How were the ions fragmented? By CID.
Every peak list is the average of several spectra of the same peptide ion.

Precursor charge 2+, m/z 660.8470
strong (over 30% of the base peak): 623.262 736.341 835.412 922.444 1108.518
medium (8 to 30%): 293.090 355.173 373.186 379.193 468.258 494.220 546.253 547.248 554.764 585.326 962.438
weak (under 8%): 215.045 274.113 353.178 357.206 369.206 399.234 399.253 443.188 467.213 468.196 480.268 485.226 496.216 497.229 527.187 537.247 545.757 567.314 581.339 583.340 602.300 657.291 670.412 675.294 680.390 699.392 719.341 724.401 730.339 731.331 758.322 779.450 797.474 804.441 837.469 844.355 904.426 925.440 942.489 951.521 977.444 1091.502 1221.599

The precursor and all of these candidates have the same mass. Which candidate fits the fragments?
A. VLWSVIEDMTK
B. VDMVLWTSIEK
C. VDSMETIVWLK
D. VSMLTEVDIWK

VLWSVIEDMTK, labeled A. In terms of matched b and y ions, the counts are 12 for A, 1 for B, 1 for C and 1 for D.

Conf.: firm
Ion assignments: 274.113 [internal WS], 355.173 [internal WSV-H2O], 373.186 [internal WSV], 379.193 [y3], 399.234 [b3], 468.258 [b4-H2O], 494.220 [y4], 545.757 [y9-H2O²⁺], 546.253 [y9-NH3²⁺], 554.764 [y9²⁺], 567.314 [b5-H2O], 585.326 [b5], 602.300 [y10-H2O²⁺], 623.262 [y5], 736.341 [y6], 835.412 [y7], 904.426 [y8-H2O], 922.444 [y8], 942.489 [b8], 1091.502 [y9-NH3], 1108.518 [y9], 1221.599 [y10]